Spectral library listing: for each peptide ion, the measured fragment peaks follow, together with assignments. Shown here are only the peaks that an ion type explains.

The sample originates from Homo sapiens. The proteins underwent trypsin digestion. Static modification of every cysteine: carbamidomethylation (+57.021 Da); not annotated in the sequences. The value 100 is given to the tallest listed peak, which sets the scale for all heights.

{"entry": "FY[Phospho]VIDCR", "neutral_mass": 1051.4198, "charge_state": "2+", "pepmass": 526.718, "mz_array": [335.149, 363.108, 391.102, 433.148, 450.174, 490.172, 563.260, 662.327, 718.289, 905.360], "intensity_array": [48, 68, 87, 11, 60, 27, 83, 83, 13, 100], "ann": ["y2", "a2", "b2", "y3-NH3", "y3", "b3", "y4", "y5", "b5", "y6"]}
Confidence: confident

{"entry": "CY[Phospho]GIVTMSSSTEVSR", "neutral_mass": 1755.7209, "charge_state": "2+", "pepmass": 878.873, "mz_array": [262.151, 404.061, 433.092, 461.086, 673.242, 756.273, 765.380, 852.402, 1079.403, 1084.489, 1183.558], "intensity_array": [80, 62, 46, 100, 41, 45, 88, 86, 43, 62, 78], "ann": ["y2", "b2", "a3", "b3", "b5", "b6-H2O", "y7", "y8", "b9", "y10", "y11"]}
Confidence: confident